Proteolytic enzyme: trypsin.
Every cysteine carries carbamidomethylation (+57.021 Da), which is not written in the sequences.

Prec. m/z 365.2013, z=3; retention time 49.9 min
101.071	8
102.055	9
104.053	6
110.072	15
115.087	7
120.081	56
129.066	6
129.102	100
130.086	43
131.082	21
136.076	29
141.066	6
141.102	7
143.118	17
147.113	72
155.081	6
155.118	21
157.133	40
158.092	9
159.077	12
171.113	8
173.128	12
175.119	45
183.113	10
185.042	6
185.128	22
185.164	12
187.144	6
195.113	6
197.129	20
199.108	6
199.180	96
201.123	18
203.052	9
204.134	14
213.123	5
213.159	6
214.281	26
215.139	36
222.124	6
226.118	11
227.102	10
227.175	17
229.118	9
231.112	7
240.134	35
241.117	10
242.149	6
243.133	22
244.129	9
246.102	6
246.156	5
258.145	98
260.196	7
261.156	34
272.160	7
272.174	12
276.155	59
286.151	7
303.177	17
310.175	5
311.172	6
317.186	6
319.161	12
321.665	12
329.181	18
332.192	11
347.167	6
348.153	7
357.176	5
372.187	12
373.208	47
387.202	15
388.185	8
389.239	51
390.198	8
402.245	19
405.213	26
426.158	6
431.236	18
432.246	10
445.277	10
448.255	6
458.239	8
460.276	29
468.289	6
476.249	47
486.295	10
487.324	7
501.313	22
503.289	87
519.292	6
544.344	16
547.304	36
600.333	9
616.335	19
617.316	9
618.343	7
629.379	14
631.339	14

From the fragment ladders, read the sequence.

The uncharged mass of the precursor at m/z 365.2013 (3+) is 1092.582 Da.

y series, reading in from the C-terminus, initial value water plus a proton (19.018):
y1 147.113: +128.095 = K
y2 276.155: +129.042 = E
y3 389.239: +113.084 = L/I
y4 460.276: +71.037 = A
y5 547.304: +87.028 = S
y6 618.343: +71.039 = A
Whole peptide (MH+) minus the last y ion: 475.25 = a gap, not read here

Stepping through the b ions from the N-terminus, beginning from a proton (1.007):
b2 258.145: +257.138 = a gap (could be E + K, or R + T, in either order)
b3 405.213: +147.068 = F
b4 476.249: +71.036 = A

Combined: (257.138 Da)FAASALEK. These steps give only the mass of each gap. Leu and Ile weigh the same, so both are written L.

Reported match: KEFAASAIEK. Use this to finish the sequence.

257.138: KE, 257.138 by calculation
Its calculated mass is 1092.582 Da, and the precursor gives 1092.582.

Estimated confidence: 99%
Ion assignments:
- 129.102: y1-H2O
- 258.145: b2
- 147.113: y1
- 276.155: y2
- 120.081: F immonium
- 389.239: y3
- 476.249: b4
- 130.086: y1-NH3
- 547.304: y5
- 240.134: b2-H2O
- 460.276: y4
- 405.213: b3
- 387.202: b3-H2O
- 241.117: b2-NH3
- 600.333: y6-H2O
- 102.055: E immonium
- 458.239: b4-H2O
- 388.185: b3-NH3
- 272.160: int. SAI
- 618.343: y6
- 348.153: int. EFA
- 448.255: a4